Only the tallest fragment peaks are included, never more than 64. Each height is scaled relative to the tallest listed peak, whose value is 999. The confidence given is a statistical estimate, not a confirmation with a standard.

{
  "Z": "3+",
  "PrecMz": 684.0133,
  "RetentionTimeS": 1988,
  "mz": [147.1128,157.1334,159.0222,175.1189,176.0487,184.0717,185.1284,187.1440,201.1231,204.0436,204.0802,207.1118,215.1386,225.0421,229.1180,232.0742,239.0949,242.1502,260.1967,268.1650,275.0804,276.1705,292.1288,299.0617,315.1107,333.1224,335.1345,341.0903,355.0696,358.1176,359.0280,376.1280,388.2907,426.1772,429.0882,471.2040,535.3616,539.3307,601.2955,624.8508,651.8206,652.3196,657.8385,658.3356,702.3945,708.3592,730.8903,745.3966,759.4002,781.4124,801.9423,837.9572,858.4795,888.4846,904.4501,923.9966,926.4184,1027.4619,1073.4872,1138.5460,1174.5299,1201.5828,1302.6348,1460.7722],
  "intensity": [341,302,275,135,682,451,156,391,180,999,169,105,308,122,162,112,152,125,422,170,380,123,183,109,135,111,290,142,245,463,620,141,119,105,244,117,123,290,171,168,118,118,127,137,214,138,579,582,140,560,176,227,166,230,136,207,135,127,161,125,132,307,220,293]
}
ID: (+43.01)-C(+57.02)ATITPDEARVEEFKLK, confident
Modifications: carbamylation on the N-terminus and carbamidomethylation on C1; Elemental formula: C88H144N24O30S; Precursor error: -1.0 ppm; Cleavages seen: 10 of 16; Protein: Isocitrate dehydrogenase [NADP], mitochondrial (IDH2, P48735); Protein's organism: Homo sapiens; Neutral mass: 2049.018 Da
Fragment assignments: {"204.0436": "b1", "176.0487": "a1", "730.8903": "y12 2+", "781.4124": "y13 2+", "358.1176": "b3-H2O", "260.1967": "y2", "275.0804": "b2", "147.1128": "y1", "1460.7722": "y12", "888.4846": "y15 2+", "837.9572": "y14 2+", "923.9966": "y16 2+", "624.8508": "y10 2+", "376.1280": "b3", "535.3616": "y4", "388.2907": "y3", "471.2040": "b4-H2O"}

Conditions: The sample material stems from Homo sapiens. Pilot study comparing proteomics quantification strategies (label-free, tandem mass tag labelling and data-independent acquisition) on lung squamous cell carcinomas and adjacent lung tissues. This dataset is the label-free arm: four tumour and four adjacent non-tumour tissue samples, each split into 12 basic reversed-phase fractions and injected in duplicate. Recorded for this sample: material: lung tissue; clinical group: lung squamous cell carcinoma tumor; method: label-free LC-MS/MS, Q Exactive, basic reversed-phase fractionation; fraction: bRPLC fraction 01. Peptides were generated by digestion with trypsin. Fragmentation mode: HCD.